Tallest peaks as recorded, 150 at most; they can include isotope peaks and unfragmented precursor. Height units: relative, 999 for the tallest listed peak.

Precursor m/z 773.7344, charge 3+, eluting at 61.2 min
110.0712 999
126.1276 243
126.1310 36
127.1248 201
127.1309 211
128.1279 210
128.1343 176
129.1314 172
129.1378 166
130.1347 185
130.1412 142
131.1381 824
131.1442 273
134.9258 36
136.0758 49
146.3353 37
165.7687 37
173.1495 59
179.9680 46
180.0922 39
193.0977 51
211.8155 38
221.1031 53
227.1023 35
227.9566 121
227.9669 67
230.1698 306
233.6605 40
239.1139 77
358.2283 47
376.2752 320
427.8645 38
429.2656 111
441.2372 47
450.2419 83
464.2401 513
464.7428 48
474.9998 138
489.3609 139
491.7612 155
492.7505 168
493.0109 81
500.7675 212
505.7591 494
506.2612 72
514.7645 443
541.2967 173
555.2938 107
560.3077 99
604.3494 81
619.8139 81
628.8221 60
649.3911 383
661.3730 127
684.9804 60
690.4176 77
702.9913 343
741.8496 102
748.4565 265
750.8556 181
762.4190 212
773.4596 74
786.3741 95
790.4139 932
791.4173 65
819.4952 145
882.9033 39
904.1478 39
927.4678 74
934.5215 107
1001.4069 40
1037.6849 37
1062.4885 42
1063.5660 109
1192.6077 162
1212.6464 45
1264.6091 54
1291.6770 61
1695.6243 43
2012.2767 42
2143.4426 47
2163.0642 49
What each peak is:
m/z 110.0712: imm. H
m/z 126.1276: reporter ion
m/z 126.1310: reporter ion
m/z 127.1248: reporter ion
m/z 127.1309: reporter ion
m/z 128.1279: reporter ion
m/z 128.1343: reporter ion
m/z 129.1314: reporter ion
m/z 129.1378: reporter ion
m/z 130.1347: reporter ion
m/z 130.1412: reporter ion
m/z 131.1381: reporter ion
m/z 131.1442: reporter ion
m/z 221.1031: internal HT-H2O
m/z 230.1698: cleaved tag
m/z 239.1139: internal HT
m/z 376.2752: y1
m/z 464.2401: b7++
m/z 464.7428: b7++ M+1
m/z 489.3609: y2
m/z 505.7591: b8-H2O++
m/z 506.2612: b8-H2O++ M+1
m/z 514.7645: b8++
m/z 555.2938: b9-H2O++
m/z 604.3494: b4
m/z 619.8139: b10-H2O++
m/z 628.8221: b10++
m/z 649.3911: y3
m/z 661.3730: b5
m/z 741.8496: b12-H2O++
m/z 748.4565: y4
m/z 750.8556: b12++
m/z 762.4190: a6
m/z 786.3741: b13++
m/z 790.4139: b6
m/z 791.4173: b6 M+1
m/z 819.4952: y5
m/z 927.4678: b7
m/z 934.5215: y6
m/z 1063.5660: y7
m/z 1192.6077: y8
m/z 1291.6770: y9
Top candidate: [+229.1629]-ISSSGEHTVEEDAVC[+57.0215]LK[+229.1629]
Confidence: firm
Mods: a TMT 6/10/11-plex tag on the N-terminus, carbamidomethylation on C15 and a TMT 6/10/11-plex tag on K17 | Formula: C92[13C]8H165N23[15N]2O35S | Theoretical neutral mass: 2318.1830 Da | Share of listed intensity explained: 76% | Bond coverage: 13 of 16 | Neutral mass: 2318.181 Da

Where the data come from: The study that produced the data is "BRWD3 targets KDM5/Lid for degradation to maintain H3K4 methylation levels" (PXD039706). The sample originates from Drosophila melanogaster. Peptides were produced with trypsin as the protease. Mass spectrometer: Orbitrap Fusion. Fragmentation method: HCD.